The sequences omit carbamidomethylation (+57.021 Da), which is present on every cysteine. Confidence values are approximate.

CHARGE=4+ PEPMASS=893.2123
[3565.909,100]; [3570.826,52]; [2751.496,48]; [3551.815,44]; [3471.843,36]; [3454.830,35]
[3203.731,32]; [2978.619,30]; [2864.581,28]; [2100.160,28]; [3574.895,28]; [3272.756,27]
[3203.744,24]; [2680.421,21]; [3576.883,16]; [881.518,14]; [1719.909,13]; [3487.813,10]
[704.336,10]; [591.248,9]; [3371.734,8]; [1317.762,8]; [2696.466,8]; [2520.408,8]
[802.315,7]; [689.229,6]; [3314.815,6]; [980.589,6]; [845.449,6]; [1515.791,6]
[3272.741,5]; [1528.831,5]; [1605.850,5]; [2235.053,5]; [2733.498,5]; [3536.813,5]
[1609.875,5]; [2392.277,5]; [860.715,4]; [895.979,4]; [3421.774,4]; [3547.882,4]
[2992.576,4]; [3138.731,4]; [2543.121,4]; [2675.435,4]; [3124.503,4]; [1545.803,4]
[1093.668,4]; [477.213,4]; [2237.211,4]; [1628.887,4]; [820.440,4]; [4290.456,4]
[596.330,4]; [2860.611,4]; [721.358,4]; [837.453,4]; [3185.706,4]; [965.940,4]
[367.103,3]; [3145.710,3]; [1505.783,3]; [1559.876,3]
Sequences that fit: {"QAS(+79.97)PQNLGSSGLLHPQM(+15.99)SPLLHSLVGQHILSVK": "good"}
PTMs: phosphorylation on S3 and oxidation on M17; Matched intensity: 33%; Cleavages seen: 11 of 32; From protein: Multifunctional protein CAD (Cad, B2RQC6); Taxon: Mus musculus; Measured neutral mass: 3568.820 Da; Stretches of unproven order: Q1-S3, P4-Q5, G8-S10, G11-L13, P15-L21, H22-S23, G26-K33
Peak identities: 367.103 b3, 689.229 b6-NH3, 721.358 b7-H3PO4, 802.315 b7-NH3, 881.518 y8, 980.589 y9, 1093.668 y10, 1317.762 y12, 2100.160 y19, 2235.053 b21-H2O, 2237.211 y20, 2520.408 y23, 2733.498 y26-H2O, 2751.496 y26, 2864.581 y27, 2978.619 y28, 3185.706 y30-H2O, 3203.731 y30, 3272.756 y31-H3PO4

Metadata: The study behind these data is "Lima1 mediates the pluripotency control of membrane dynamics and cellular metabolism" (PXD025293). In terms of species, the sample is from Mus musculus. Recorded for this sample: treatment: proximity-dependent biotinylation of Lima1 interactors; extract: anti-biotin antibody enrichment of biotinylated peptides. Enzyme used for proteolysis: trypsin. Instrument for these spectra: timsTOF Pro. These are deconvoluted peaks, so an ion of higher charge, the precursor included, can appear at its 1+ m/z.